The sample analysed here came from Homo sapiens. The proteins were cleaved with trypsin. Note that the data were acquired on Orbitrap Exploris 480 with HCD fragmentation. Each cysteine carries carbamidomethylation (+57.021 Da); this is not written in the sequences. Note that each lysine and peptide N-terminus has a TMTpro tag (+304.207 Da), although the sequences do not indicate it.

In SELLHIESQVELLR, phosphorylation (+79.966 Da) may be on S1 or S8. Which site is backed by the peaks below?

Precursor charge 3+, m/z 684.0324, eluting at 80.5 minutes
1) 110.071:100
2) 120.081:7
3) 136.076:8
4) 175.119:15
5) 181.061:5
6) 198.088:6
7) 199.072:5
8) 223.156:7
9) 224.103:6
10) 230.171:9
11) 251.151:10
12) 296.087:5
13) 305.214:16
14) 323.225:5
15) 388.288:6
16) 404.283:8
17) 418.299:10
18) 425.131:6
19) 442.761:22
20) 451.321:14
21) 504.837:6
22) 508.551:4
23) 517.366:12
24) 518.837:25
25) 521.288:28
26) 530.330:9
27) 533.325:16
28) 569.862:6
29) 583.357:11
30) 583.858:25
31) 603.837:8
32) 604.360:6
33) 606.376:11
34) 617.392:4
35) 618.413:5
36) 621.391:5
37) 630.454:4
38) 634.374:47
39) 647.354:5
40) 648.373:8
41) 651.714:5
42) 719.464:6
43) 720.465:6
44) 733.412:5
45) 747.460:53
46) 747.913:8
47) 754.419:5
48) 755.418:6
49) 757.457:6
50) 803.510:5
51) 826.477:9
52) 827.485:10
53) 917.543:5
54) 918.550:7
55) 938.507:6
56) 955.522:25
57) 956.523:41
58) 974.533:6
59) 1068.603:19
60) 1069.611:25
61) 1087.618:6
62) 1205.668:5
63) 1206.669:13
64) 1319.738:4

With the modification on S8 there is a fit to b2 at 521.288, b3 at 634.374 and b4 at 747.460; with it on S1 there is not. S8 bears the modification, and the peptide is SELLHIES(ph)QVELLR.

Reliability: 99%
Fragment matches: y1 175.119, y4 530.330, y6 757.457, b2 521.288, b3 634.374, b4 747.460, b5++ 442.761, y7-H3PO4 826.477, y8-H3PO4 955.522, y9-H3PO4 1068.603, y10-H3PO4 1205.668, a3 606.376, a4 719.464, internal LH-CO 223.156, internal LH 251.151, imm. H 110.071, cleaved tag 305.214, y9-H3PO4 isotope 1069.611